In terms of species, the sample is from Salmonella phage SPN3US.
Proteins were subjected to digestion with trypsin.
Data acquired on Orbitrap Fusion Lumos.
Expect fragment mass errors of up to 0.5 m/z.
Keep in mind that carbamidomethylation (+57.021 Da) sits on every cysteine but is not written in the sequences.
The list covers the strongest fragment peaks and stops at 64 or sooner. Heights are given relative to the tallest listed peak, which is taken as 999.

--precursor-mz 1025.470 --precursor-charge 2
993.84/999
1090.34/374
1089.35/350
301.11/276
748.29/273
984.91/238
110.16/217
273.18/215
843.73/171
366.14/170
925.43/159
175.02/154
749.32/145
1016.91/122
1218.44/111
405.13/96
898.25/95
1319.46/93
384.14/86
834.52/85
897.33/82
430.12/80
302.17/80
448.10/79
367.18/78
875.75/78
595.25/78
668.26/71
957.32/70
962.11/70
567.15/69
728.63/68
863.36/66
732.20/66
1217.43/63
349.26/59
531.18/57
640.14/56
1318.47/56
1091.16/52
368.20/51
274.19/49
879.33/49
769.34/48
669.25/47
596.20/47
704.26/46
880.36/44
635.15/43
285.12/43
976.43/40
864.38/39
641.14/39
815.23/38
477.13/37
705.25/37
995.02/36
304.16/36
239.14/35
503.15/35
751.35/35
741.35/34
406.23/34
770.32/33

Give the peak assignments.
175.02 -> y1, 304.16 -> y2, 405.13 -> y3, 635.15 -> y5, 748.29 -> y6, 863.36 -> y7, 1089.35 -> y9, 1217.43 -> y10, 301.11 -> b2, 448.10 -> b3, 595.25 -> b4, 732.20 -> b5, 430.12 -> b3-H2O, 815.23 -> b6-H2O, 273.18 -> a2, 567.15 -> a4, 704.26 -> a5, 406.23 -> y3 iso1, 749.32 -> y6 iso1, 864.38 -> y7 iso1

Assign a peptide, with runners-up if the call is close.
HYM(ox)FHTKPEDLTETER, 0.99

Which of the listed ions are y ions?
y1, y2, y3, y5, y6, y7, y9 and y10.

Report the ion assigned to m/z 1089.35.
m/z 1089.35, ion y9, the last 9 residues (PEDLTETER), charge 1+.

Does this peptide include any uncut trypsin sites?
Missed cleavages: none.

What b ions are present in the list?
b2, b3, b4 and b5.